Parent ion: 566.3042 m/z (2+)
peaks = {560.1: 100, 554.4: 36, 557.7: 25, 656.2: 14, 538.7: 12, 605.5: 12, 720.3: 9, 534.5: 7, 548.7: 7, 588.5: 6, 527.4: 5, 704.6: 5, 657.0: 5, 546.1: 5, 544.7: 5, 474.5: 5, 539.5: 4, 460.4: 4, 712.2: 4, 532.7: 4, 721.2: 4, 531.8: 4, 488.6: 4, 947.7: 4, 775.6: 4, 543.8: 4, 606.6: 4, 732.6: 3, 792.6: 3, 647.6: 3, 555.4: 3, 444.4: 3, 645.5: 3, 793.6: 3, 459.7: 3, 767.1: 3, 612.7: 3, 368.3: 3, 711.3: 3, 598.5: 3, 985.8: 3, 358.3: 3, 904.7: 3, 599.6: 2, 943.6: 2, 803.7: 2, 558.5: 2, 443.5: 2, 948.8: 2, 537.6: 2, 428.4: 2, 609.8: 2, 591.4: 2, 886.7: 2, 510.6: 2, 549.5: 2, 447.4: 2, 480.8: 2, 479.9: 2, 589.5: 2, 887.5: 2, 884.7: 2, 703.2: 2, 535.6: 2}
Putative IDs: {"ALNEVASSNVK": "99%"}
Modifications: none
Formula: C47H82N14O18
Intensity explained: 17%
Cleavages seen: 4 of 10
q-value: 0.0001
Observed mass: 1130.594 Da
Assigned peaks:
428.4	b4
447.4	y4
527.4	b5
534.5	y5
535.6	y5 M+1
557.7	parent-H2O^2
598.5	b6
605.5	y6
606.6	y6 M+1
704.6	y7

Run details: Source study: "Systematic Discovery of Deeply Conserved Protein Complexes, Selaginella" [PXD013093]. In terms of species, the sample is from Selaginella moellendorffii. Sample details: run type: fraction series; material: green tissue; extract: native protein extract, size exclusion chromatography; fraction: SEC fraction 20. Cleaved with trypsin. Acquisition was done on Orbitrap Fusion Lumos. Fragment m/z values are accurate only to about 0.5.